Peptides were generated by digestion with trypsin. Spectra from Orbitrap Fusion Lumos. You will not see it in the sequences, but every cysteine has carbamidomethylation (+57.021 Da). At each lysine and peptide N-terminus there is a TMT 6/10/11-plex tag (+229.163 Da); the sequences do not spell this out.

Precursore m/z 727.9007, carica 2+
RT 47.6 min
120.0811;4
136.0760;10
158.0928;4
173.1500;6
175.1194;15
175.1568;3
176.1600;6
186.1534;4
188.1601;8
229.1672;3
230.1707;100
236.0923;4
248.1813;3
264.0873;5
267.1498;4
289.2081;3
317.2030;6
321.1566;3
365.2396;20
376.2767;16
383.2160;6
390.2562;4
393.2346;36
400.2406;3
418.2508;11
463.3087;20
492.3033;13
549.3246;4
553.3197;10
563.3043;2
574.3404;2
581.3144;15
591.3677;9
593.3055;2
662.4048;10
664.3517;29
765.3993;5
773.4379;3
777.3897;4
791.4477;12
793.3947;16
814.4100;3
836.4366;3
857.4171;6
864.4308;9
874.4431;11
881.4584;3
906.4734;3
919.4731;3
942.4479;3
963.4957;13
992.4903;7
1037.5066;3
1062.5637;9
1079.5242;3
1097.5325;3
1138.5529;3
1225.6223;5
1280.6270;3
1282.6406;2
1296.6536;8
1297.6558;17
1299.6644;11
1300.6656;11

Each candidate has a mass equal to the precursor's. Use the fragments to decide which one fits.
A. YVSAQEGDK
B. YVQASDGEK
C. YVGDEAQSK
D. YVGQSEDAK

Final answer: C, YVGDEAQSK. Matched b and y fragment ions: 6 for A, 6 for B, 16 for C and 8 for D.

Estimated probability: 0.99
Fragment annotation:
y1: 376.2767
y2: 463.3087
y3: 591.3677
y4: 662.4048
y5: 791.4477
y6: 906.4734
y7: 963.4957
y8: 1062.5637
b1: 393.2346
b2: 492.3033
b3: 549.3246
b4: 664.3517
b5: 793.3947
b6: 864.4308
b7: 992.4903
b8: 1079.5242
y3-NH3: 574.3404
y5-H2O: 773.4379
a1: 365.2396
a5: 765.3993
a6: 836.4366
Imm-Y: 136.0760
whole tag: 230.1707